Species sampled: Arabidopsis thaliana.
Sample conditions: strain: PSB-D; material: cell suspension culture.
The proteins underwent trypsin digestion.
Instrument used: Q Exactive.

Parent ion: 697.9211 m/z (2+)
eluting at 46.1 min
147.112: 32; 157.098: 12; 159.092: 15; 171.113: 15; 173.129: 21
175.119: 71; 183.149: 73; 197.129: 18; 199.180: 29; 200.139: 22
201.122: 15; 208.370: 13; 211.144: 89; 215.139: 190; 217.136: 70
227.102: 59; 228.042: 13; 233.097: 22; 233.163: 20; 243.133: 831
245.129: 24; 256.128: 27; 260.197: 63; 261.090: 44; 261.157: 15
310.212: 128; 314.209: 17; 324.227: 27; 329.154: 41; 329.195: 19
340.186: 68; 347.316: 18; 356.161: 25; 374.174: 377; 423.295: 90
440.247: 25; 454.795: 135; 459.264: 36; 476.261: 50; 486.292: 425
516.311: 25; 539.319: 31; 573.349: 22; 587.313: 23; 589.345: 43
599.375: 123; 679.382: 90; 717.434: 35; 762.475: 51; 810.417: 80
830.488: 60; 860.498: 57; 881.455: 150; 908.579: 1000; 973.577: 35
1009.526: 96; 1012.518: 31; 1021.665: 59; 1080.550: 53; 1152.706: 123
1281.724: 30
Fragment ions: y1+ at 147.112; y2+ at 260.197; y4+ at 486.292; y5+ at 599.375; y8+ at 908.579; y8++ at 454.795; y9+ at 1021.665; y10+ at 1152.706; b2+ at 243.133; b3+ at 374.174; b3-H2O+ at 356.161; b6-H2O+ at 679.382; a2+ at 215.139; int LP-CO at 183.149; int LP at 211.144; int ML-CO at 217.136; int PE at 227.102; int ML at 245.129; int EM at 261.090; int PIV at 310.212; int LPI at 324.227; int LPE at 340.186; int LPIV at 423.295
Peptide call: IEMLPIVLPELK, almost certain
Mods: none; Bond coverage: 7 of 11; Precursor neutral mass: 1393.828 Da; Stretches of unproven order: I1-E2, P5-V7, P9-E10
Probable second peptide in the scan: VSGPVVVADGMAGAAMYELVR [z=3] - y1+ at 175.119; b5+ at 440.247; y4+ at 516.311; b6+ at 539.319; y6+ at 810.417; y7+ at 881.455; y10+ at 1080.550